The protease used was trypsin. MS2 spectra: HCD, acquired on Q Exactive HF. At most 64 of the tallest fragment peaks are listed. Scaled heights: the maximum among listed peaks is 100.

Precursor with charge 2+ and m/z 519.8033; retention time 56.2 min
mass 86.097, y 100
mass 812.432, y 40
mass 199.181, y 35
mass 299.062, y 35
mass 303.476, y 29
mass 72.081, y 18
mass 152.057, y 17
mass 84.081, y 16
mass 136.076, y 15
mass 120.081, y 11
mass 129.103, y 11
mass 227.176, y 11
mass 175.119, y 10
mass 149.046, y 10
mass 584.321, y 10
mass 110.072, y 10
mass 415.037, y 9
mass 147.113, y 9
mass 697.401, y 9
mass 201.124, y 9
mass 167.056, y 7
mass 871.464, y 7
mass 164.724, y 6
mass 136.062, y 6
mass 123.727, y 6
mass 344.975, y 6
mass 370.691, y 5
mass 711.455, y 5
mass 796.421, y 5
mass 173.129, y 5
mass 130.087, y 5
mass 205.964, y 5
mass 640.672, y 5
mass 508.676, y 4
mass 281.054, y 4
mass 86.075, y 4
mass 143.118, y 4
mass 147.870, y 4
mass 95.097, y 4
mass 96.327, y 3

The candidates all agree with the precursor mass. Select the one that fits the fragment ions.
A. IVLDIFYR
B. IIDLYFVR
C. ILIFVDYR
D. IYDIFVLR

B, sequence IIDLYFVR.

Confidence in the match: 95%
Peak identities: 72.08 -> Imm-V, 86.10 -> Imm-L/I, 120.08 -> Imm-F, 136.08 -> Imm-Y, 175.12 -> y1, 199.18 -> a2, 227.18 -> b2, 584.32 -> y4, 697.40 -> y5, 812.43 -> y6